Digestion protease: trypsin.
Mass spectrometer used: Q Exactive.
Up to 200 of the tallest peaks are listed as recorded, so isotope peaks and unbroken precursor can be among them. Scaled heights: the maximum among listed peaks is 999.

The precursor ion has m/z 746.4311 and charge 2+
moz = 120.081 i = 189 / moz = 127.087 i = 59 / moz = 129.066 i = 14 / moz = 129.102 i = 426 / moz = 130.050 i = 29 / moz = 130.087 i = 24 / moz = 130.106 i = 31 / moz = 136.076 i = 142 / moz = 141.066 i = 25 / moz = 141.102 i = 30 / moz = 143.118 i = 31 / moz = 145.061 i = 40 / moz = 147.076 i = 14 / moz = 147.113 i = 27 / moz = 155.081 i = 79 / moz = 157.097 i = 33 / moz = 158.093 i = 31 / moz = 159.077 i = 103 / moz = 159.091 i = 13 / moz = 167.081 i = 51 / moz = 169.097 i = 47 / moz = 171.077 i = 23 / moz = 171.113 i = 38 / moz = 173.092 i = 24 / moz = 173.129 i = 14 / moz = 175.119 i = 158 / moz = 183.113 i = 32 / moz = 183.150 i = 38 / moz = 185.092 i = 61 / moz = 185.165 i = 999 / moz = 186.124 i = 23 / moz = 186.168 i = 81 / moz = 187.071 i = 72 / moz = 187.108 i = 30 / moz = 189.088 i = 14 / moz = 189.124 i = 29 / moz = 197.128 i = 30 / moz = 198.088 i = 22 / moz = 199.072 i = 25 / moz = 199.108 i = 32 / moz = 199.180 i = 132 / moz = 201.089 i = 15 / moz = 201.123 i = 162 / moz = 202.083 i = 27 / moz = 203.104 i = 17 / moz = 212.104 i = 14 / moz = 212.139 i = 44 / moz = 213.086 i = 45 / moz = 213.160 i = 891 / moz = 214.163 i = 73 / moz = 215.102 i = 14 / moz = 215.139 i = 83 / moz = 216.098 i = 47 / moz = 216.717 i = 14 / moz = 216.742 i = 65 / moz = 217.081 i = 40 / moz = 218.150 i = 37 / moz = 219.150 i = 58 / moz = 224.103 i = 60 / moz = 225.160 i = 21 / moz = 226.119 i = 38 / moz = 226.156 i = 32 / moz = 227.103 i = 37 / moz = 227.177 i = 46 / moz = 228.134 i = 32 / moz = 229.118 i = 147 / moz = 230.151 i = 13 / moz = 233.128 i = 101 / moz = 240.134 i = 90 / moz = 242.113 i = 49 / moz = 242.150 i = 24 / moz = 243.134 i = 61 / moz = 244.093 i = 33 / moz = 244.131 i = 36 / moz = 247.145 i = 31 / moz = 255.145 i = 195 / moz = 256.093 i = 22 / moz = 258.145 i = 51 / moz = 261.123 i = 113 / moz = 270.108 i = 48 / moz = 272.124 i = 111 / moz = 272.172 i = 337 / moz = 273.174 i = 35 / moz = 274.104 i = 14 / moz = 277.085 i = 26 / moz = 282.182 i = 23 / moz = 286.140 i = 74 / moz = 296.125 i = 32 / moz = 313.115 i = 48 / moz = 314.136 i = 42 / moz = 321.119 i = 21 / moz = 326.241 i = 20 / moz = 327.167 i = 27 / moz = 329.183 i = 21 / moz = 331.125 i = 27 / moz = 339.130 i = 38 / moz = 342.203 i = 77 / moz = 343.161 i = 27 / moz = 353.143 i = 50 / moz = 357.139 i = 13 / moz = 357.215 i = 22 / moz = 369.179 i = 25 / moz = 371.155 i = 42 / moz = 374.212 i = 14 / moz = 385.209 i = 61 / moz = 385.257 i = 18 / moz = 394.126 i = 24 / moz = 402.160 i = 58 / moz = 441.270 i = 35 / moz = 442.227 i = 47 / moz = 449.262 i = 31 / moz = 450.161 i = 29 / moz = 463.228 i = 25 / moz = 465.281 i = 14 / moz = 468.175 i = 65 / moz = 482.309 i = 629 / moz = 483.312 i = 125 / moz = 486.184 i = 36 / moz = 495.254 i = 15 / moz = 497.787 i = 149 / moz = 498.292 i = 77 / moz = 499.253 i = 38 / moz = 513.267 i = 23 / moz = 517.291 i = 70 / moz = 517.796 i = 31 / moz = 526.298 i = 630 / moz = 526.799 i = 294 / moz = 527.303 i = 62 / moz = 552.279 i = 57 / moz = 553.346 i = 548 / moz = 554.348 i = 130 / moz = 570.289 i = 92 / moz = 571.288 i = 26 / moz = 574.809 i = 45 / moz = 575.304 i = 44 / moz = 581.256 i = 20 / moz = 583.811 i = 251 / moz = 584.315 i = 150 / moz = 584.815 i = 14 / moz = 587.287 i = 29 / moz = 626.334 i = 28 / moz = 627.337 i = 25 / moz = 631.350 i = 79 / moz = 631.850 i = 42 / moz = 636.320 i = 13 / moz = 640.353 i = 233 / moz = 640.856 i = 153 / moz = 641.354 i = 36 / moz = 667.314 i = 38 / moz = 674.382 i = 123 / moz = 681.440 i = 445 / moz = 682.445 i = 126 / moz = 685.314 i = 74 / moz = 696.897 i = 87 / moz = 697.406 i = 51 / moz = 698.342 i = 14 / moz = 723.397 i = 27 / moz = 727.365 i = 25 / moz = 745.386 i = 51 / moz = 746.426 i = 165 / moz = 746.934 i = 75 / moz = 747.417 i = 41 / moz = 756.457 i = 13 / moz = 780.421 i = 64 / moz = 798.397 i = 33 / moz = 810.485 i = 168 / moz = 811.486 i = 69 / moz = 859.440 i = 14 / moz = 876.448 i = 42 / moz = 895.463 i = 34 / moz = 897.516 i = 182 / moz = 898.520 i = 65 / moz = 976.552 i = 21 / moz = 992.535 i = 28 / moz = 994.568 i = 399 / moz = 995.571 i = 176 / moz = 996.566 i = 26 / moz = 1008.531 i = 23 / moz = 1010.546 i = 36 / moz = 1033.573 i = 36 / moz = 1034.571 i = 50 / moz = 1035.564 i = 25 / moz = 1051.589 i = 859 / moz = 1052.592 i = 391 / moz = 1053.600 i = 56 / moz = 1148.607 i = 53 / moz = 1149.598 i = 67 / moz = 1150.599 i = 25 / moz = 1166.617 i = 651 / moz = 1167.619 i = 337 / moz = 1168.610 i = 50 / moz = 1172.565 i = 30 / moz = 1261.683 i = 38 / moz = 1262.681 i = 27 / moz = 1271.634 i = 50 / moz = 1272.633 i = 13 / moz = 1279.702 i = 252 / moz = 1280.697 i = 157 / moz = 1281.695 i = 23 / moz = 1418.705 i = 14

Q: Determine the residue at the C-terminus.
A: Residue: arginine (R).

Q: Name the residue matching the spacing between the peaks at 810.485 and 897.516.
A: Delta = 87.031; match: serine (S) (residue mass 87.032).

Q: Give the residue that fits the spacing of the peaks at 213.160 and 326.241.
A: The residue matching the gap of 113.081 is leucine or isoleucine (L/I), residue mass 113.084.

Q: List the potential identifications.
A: VLIDGPSEKAPIPR
Probability: 0.99

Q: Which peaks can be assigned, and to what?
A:
- 127.087: GP-CO internal
- 141.102: AP-CO internal
- 155.081: GP internal
- 157.097: PS-CO internal
- 158.093: y(1)-NH3
- 167.081: PS-H2O internal
- 169.097: AP internal
- 175.119: y(1)
- 185.092: PS internal
- 185.165: a(2)
- 186.168: a(2) isotope
- 189.088: SE-CO internal
- 199.072: SE-H2O internal
- 199.180: LI-CO internal
- 201.123: ID-CO internal
- 213.160: b(2)
- 214.163: b(2) isotope
- 217.081: SE internal
- 224.103: GPS-H2O internal
- 227.177: LI internal
- 229.118: ID internal
- 230.151: EK-CO internal
- 240.134: EK-H2O internal
- 242.113: GPS internal
- 255.145: y(2)-NH3
- 258.145: EK internal
- 270.108: DGP internal
- 272.172: y(2)
- 273.174: y(2) isotope
- 282.182: API internal
- 286.140: IDG internal
- 296.125: PSE-H2O internal
- 314.136: PSE internal
- 326.241: b(3)
- 329.183: EKA internal
- 342.203: LID internal
- 357.139: DGPS internal
- 371.155: GPSE internal
- 385.257: y(3)
- 441.270: b(4)
- 442.227: PSEK internal
- 449.262: y(8)++
- 465.281: y(4)-NH3
- 482.309: y(4)
- 483.312: y(4) isotope
- 497.787: y(9)++
- 498.292: y(9)++ isotope
- 513.267: PSEKA internal
- 517.291: y(10)-H2O++
- 517.796: y(10)-H2O++ isotope
- 526.298: y(10)++
- 526.799: y(10)++ isotope
- 527.303: y(10)++ 2nd isotope
- 553.346: y(5)
- 554.348: y(5) isotope
- 574.809: y(11)-H2O++
- 583.811: y(11)++
- 584.315: y(11)++ isotope
- 584.815: y(11)++ 2nd isotope
- 631.350: y(12)-H2O++
- 631.850: y(12)-H2O++ isotope
- 640.353: y(12)++
- 640.856: y(12)++ isotope
- 641.354: y(12)++ 2nd isotope
- 681.440: y(6)
- 682.445: y(6) isotope
- 696.897: y(13)++
- 746.426: prec++
- 746.934: prec++ isotope
- 810.485: y(7)
- 811.486: y(7) isotope
- 897.516: y(8)
- 898.520: y(8) isotope
- 976.552: y(9)-H2O
- 992.535: b(10)-H2O
- 994.568: y(9)
- 995.571: y(9) isotope
- 996.566: y(9) 2nd isotope
- 1010.546: b(10)
- 1033.573: y(10)-H2O
- 1034.571: y(10)-NH3
- 1051.589: y(10)
- 1052.592: y(10) isotope
- 1053.600: y(10) 2nd isotope
- 1148.607: y(11)-H2O
- 1149.598: y(11)-NH3
- 1150.599: y(11)-NH3 isotope
- 1166.617: y(11)
- 1167.619: y(11) isotope
- 1261.683: y(12)-H2O
- 1262.681: y(12)-H2O isotope
- 1279.702: y(12)
- 1280.697: y(12) isotope
- 1281.695: y(12) 2nd isotope

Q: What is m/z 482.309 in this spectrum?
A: The ion at m/z 482.309 is y(4), corresponding to the last 4 residues (PIPR), charge 1+.

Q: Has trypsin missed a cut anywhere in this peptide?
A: Count: 1. Location: after K9.